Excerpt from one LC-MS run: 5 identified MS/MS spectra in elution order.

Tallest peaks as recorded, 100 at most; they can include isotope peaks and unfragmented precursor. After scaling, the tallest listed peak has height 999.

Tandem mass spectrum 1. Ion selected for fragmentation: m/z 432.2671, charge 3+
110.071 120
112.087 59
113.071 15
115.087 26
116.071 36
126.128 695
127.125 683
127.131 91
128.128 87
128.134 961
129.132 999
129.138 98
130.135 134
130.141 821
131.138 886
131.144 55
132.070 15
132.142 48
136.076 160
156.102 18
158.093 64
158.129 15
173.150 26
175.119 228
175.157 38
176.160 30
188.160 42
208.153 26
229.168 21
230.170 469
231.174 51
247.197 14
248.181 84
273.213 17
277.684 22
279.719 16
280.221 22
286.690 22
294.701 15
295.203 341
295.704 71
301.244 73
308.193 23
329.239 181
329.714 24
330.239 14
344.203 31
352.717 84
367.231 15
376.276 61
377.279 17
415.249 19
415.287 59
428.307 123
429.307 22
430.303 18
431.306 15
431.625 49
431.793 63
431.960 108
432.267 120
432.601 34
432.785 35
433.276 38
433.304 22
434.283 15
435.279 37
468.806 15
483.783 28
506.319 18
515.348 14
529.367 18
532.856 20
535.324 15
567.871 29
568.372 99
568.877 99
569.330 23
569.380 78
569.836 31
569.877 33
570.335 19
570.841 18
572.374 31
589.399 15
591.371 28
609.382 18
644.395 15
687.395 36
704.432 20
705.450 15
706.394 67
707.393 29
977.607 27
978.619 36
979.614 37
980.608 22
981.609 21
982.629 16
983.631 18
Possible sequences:
- [TMT6plex]-VVYN[Deamidated]GK[TMT6plex]R (0.95)
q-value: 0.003
From protein: Mapk-regulated corepressor-interacting protein 1 (MCRIP1, C9JLW8)
Taxon: Homo sapiens
Fragment matches: reporter ion (129.132), reporter ion (128.134), reporter ion (131.138), reporter ion (130.141), reporter ion (126.128), reporter ion (127.125), cleaved tag (230.170), y3^2 (295.203), y1 (175.119), b1 (329.239), Imm-Y (136.076), reporter ion (130.135), b2 (428.307), precursor^3 (432.267), reporter ion (129.138), reporter ion (127.131), reporter ion (128.128), y4^2 (352.717), a1 (301.244), y3^2 isotope (295.704), b4 (706.394), y1-17 (158.093), int. GK[TMT6plex] (415.287), Imm-R-17 (112.087), reporter ion (131.144), cleaved tag isotope (231.174), reporter ion isotope (132.142), y4-17 (687.395), precursor^3 isotope (432.601), y4-17^2 (344.203), y3-17 (572.374), b4 isotope (707.393), b3 (591.371), y6^2 (483.783), b2 isotope (429.307), y3-17^2 (286.690), y4 (704.432), y3 (589.399), y2-17 (515.348), b1 isotope (330.239)

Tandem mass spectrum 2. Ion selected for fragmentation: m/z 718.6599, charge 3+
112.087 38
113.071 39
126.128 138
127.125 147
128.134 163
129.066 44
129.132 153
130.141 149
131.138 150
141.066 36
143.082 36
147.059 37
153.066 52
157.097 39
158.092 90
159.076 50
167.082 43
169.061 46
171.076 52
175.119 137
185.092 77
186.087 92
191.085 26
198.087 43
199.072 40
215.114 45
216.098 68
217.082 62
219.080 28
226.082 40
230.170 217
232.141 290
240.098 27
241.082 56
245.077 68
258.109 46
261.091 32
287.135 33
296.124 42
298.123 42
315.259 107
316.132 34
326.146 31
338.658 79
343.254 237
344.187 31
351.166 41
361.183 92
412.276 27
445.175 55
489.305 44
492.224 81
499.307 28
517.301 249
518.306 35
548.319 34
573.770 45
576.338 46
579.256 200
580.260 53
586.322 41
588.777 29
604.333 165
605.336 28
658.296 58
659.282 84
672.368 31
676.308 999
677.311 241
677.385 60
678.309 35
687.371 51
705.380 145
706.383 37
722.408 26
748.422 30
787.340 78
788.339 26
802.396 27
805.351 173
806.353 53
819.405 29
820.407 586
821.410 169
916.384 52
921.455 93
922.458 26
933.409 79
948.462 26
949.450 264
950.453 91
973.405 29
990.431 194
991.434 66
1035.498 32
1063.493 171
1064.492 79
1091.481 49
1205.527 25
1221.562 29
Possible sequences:
- [+229.1629]-IC[+71.0371]STDENTGQEPSMEGR (0.90)
From protein: Signal-transducing adaptor protein 1 (STAP1, Q9ULZ2)
Taxon: Homo sapiens
Fragment matches: y6 (676.308), b5 (820.407), y2 (232.141), b6 (949.450), b2 (517.301), y6 isotope (677.311), b1 (343.254), cleaved tag (230.170), y5 (579.256), y9 (990.431), y7 (805.351), b7 (1063.493), b5 isotope (821.410), b3 (604.333), reporter ion (128.134), reporter ion (129.132), reporter ion (131.138), reporter ion (130.141), reporter ion (127.125), b4 (705.380), reporter ion (126.128), y1 (175.119), a1 (315.259), a6 (921.455), y3 (361.183), int. GQ (186.087), b6 isotope (950.453), y1-17 (158.092), y6-17 (659.282), y4 (492.224), b7 isotope (1064.492), y8 (933.409), y6^2 (338.658), y7-18 (787.340), int. PS (185.092), int. DE (245.077), int. NT (216.098), y9 isotope (991.434), int. TD (217.082), a4 (677.385), y6-18 (658.296), int. EPSM (445.175), y7 isotope (806.353), y5 isotope (580.260), y8-17 (916.384), b4-18 (687.371), int. TG (159.076), y10 (1091.481), int. QE (258.109), a3 (576.338), y2-17 (215.114), a2 (489.305), int. PS-18 (167.082), int. NT-18 (198.087), int. PSM-18 (298.123), b3-18 (586.322), int. TD-18 (199.072), int. PS-28 (157.097), Imm-R-17 (112.087), b4 isotope (706.383), int. TG-18 (141.066), b2 isotope (518.306), y6 2nd isotope (678.309), int. PSM (316.132), int. TGQ (287.135), int. ME (261.091), a7 (1035.498), y9-17 (973.405), b9 (1221.562), b3 isotope (605.336), int. SM (219.080), int. QE-18 (240.098), b5-18 (802.396), a6 isotope (922.458), int. SM-28 (191.085), y7-18 isotope (788.339), y11 (1205.527)

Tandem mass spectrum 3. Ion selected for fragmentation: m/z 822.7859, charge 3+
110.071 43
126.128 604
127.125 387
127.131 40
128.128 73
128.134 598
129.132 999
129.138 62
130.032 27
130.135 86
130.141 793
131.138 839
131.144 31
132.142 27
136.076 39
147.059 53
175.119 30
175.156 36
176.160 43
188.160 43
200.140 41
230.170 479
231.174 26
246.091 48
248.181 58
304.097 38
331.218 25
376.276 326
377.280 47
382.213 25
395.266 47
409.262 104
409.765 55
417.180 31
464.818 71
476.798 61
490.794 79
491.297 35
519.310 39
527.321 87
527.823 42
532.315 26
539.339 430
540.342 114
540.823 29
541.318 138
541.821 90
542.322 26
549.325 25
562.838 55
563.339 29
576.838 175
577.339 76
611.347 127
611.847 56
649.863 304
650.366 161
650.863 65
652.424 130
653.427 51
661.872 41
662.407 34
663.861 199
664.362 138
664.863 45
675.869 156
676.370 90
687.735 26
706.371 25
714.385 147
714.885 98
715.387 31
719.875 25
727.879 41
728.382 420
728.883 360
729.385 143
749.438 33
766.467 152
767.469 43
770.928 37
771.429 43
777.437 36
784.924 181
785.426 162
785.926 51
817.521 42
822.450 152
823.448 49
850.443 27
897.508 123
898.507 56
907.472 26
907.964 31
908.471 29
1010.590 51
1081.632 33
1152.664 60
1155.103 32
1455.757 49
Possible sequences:
- [+229.1629]-TK[+229.1629]EYTAC[+71.0371]ELMNIYK[+229.1629] at M+1 (0.90)
From protein: Phenylalanine--tRNA ligase beta subunit (FARSB, Q9NSD9)
Taxon: Homo sapiens
Fragment matches: reporter ion (129.132), reporter ion (131.138), reporter ion (130.141), reporter ion (126.128), reporter ion (128.134), cleaved tag (230.170), y2 (539.339), b8^2 (728.382), reporter ion (127.125), b8^2 isotope (728.883), y1 (376.276), b7^2 (663.861), b9^2 (784.924), b6^2 (576.838), b9^2 isotope (785.426), y4 (766.467), precursor^3 (822.450), b8^2 2nd isotope (729.385), b7^2 isotope (664.362), b5^2 (541.318), y3 (652.424), y5 (897.508), y2 isotope (540.342), b3^2 (409.262), b5^2 isotope (541.821), reporter ion (130.135), b4^2 (490.794), b6^2 isotope (577.339), reporter ion (128.128), reporter ion (129.138), b6 (1152.664), y5 isotope (898.507), b3^2 isotope (409.765), b9^2 2nd isotope (785.926), y6 (1010.590), y3 isotope (653.427), b8 (1455.757), int. AC[+71.0371] (246.091), y1 isotope (377.280), b7^2 2nd isotope (664.863), y4 isotope (767.469), b3 (817.521), reporter ion (127.131), Imm-Y (136.076), int. C[+71.0371]E (304.097), b4^2 isotope (491.297), b5 (1081.632), y4-17 (749.438), int. C[+71.0371]EL (417.180), reporter ion (131.144), reporter ion isotope (132.142), b10^2 (850.443), b5^2 2nd isotope (542.322), b5-18^2 (532.315), cleaved tag isotope (231.174), b11^2 (907.472), b1 (331.218), b8-17^2 (719.875)

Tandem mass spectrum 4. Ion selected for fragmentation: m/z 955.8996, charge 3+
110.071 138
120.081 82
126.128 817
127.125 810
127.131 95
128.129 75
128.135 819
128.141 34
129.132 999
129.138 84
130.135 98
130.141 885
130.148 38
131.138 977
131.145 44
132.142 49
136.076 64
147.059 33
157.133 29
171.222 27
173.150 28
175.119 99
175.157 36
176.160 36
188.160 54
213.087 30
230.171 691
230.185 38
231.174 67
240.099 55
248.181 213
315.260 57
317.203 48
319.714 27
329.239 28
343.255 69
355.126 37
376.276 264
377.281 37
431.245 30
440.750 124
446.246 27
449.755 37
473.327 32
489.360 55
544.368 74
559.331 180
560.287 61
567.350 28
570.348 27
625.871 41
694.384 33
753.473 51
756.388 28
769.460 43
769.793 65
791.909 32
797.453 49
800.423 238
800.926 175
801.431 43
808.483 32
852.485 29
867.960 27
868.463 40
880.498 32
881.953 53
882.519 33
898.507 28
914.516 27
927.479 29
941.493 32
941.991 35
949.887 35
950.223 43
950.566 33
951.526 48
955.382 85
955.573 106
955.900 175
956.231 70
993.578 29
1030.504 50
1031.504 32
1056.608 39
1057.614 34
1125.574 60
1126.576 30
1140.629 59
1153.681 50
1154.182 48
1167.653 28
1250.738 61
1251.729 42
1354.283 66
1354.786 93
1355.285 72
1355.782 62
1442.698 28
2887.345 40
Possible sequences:
- [TMT6plex]-LTDIRPIPDK[TMT6plex]EFVETYIK[TMT6plex] at M+1 (0.99)
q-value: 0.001
From protein: Syndetin (VPS50, Q96JG6)
Taxon: Homo sapiens
Fragment matches: reporter ion (129.132), reporter ion (131.138), reporter ion (130.141), reporter ion (128.135), reporter ion (126.128), reporter ion (127.125), cleaved tag (230.171), y1 (376.276), b3 (559.331), reporter ion (130.135), reporter ion (127.131), reporter ion (129.138), Imm-F (120.081), reporter ion (128.129), b1 (343.255), cleaved tag isotope (231.174), y15^3 isotope (769.793), Imm-Y (136.076), b9 (1250.738), a1 (315.260), y2 (489.360), y4 (753.473), y15^2 (1153.681), reporter ion isotope (132.142), y15^2 isotope (1154.182), reporter ion (131.145), precursor-17^3 isotope (950.223), y15^3 (769.460), b9^2 (625.871), b14^2 (1056.608), reporter ion (130.148), y1 isotope (377.281), precursor-17^3 (949.887), reporter ion (128.141), y5 (882.519), precursor-17^3 2nd isotope (950.566), int. PDK[TMT6plex] (570.348)

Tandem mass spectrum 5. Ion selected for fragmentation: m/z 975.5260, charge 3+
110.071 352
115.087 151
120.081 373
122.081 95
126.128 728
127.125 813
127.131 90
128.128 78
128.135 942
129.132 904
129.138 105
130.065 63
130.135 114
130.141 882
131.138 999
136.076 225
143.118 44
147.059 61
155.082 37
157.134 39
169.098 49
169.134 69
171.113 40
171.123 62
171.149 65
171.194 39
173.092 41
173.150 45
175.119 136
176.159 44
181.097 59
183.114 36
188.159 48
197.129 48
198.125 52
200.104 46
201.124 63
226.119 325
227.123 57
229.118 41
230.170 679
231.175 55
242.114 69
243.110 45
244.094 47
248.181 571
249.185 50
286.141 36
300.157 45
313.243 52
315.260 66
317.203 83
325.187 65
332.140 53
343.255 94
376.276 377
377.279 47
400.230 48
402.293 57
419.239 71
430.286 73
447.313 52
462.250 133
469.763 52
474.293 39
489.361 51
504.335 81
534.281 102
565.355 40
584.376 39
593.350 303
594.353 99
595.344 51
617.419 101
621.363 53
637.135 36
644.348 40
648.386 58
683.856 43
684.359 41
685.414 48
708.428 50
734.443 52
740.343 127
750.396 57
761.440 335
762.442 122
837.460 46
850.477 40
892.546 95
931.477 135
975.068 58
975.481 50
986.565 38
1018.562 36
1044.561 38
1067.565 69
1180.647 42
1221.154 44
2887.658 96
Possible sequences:
- [TMT6plex]-IHDLETELEGYQNFIFQLQK[TMT6plex] at M+1 (0.95)
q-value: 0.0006
From protein: CDK5 regulatory subunit-associated protein 2 (CDK5RAP2, Q96SN8)
Taxon: Homo sapiens
Fragment matches: reporter ion (131.138), reporter ion (128.135), reporter ion (129.132), reporter ion (130.141), reporter ion (127.125), reporter ion (126.128), cleaved tag (230.170), y1 (376.276), Imm-F (120.081), Imm-H (110.071), Imm-Y (136.076), reporter ion (130.135), reporter ion (129.138), b7^2 (534.281), y3 (617.419), y5 (892.546), b1 (343.255), reporter ion (127.131), y2 (504.335), reporter ion (128.128), b5^2 (419.239), b7 (1067.565), a1 (315.260), cleaved tag isotope (231.175), b6^2 (469.763), b3 (595.344), b4 (708.428), y1 isotope (377.279), b5 (837.460), int. LEG (300.157), b10^2 (683.856), b8 (1180.647), b10^2 isotope (684.359)

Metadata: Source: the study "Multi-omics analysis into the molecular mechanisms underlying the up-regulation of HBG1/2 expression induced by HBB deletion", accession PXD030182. Taxonomy: Homo sapiens. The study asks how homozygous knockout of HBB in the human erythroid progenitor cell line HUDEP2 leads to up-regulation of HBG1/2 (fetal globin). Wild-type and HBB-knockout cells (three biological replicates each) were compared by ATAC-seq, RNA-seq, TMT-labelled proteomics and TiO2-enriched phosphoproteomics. Sample conditions: strain: HUDEP2; material: cells; mixed conditions: wild type and HBB knockout. Digestion: trypsin. Instrument = LTQ Orbitrap; fragmentation = HCD.